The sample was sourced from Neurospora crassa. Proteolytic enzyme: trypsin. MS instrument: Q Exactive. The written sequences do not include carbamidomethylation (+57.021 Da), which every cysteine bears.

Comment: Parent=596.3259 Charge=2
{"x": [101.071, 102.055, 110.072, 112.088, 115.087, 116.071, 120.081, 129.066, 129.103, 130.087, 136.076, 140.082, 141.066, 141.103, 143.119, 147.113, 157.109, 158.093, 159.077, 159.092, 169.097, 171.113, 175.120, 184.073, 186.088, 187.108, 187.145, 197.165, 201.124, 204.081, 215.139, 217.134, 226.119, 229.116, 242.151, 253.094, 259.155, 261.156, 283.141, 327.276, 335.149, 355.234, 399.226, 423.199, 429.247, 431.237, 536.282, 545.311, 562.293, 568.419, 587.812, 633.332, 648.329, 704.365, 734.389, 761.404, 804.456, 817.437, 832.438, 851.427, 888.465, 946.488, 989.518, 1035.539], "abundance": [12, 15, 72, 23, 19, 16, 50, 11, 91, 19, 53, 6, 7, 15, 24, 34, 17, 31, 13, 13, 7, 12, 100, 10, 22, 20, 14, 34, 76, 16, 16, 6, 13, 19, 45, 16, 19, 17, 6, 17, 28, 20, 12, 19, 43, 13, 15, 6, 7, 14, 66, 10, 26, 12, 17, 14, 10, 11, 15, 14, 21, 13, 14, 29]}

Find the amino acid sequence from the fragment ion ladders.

Precursor m/z = 596.3259, charge = 2+, neutral mass = 1190.637 Da.

The y-ion series, read from the C-terminus, with a start of 19.018 (water plus a proton):
y1 175.120: +156.102 = R
y ion 431.237: +256.117 = maybe Q + Q
y ion 817.437: +386.200 = an unassigned stretch
y ion 888.465: +71.028 = A
y ion 1035.539: +147.074 = F
Between the last y ion and the whole peptide (MH+): 156.11 = R

From a start of one proton (1.007), the b ions read from the N-terminal end:
b ion 648.329: +647.322 = an unassigned stretch
b ion 761.404: +113.075 = L/I
b ion 832.438: +71.034 = A
b ion 946.488: +114.050 = N
What remains between the final b ion and the whole peptide (MH+, less water)? 227.15 = a gap that fits A + R, or K + V, or L/I + N, or Q + V (order open)

b 648.329 plus y 817.437 differs from the neutral mass plus two protons by 273.11 = a gap that fits C(+57.02) + L/I, or S + W (order open)
b 946.488 plus y 175.120 differs from the neutral mass plus two protons by 71.04 = A

Sequence with mass gaps: RFA[273.11 Da]LANAR. L stands for leucine or isoleucine, which have the same mass.

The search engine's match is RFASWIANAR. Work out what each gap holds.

Gap 273.11 -> SW (273.111)
Whole peptide: calculated 1190.631 Da, measured 1190.637.

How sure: confident, 99%
Peak identities: 175.120 y1+, 587.812 parent-NH3++, 120.081 imm(F), 158.093 y1-NH3+, 1035.539 y9+, 648.329 b5+, 112.088 imm(R-NH3), 888.465 y8+, 157.109 y1-H2O+, 832.438 b7+, 761.404 b6+, 431.237 y4+, 159.092 imm(W), 946.488 b8+, 817.437 y7+, 804.456 a7+